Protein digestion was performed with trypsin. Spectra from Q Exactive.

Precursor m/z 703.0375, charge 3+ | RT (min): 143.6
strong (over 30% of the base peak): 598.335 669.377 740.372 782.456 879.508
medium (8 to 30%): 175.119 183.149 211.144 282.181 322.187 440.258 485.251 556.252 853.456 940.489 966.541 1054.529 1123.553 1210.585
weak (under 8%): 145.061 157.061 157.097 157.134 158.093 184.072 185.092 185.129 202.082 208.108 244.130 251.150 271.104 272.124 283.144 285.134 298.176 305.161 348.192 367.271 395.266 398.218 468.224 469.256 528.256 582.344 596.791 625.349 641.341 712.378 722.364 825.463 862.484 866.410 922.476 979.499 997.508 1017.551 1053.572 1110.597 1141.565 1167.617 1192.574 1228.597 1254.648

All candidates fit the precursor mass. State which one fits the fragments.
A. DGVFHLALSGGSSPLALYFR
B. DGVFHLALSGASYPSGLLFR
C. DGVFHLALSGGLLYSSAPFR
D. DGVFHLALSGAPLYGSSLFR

Choice A (DGVFHLALSGGSSPLALYFR).

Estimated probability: 0.99
Peaks accounted for:
145.06 → a_2
157.10 → int. GV
157.13 → int. LA-CO
158.09 → y_1-NH3
175.12 → y_1
183.15 → int. PL-CO
184.07 → int. SGG-H2O
185.09 → int. SP
185.13 → int. LA
202.08 → int. SGG
211.14 → int. PL
244.13 → a_3
251.15 → int. HL
272.12 → b_3
282.18 → int. PLA
285.13 → int. FH
298.18 → int. SPL
305.16 → y_2-NH3
322.19 → y_2
348.19 → int. ALY
395.27 → int. PLAL
398.22 → int. FHL
440.26 → y_7(2+)
468.22 → y_3-NH3
469.26 → int. FHLA
485.25 → y_3
528.26 → a_5
556.25 → b_5
598.34 → y_4
669.38 → y_5
712.38 → a_7
722.36 → b_7-H2O
740.37 → b_7
782.46 → y_6
825.46 → a_8
853.46 → b_8
862.48 → y_7-NH3
879.51 → y_7
922.48 → b_9-H2O
940.49 → b_9
966.54 → y_8
979.50 → b_10-H2O
997.51 → b_10
1053.57 → y_9
1054.53 → b_11
1110.60 → y_10
1123.55 → b_12-H2O
1141.57 → b_12
1167.62 → y_11
1210.59 → b_13-H2O
1228.60 → b_13
1254.65 → y_12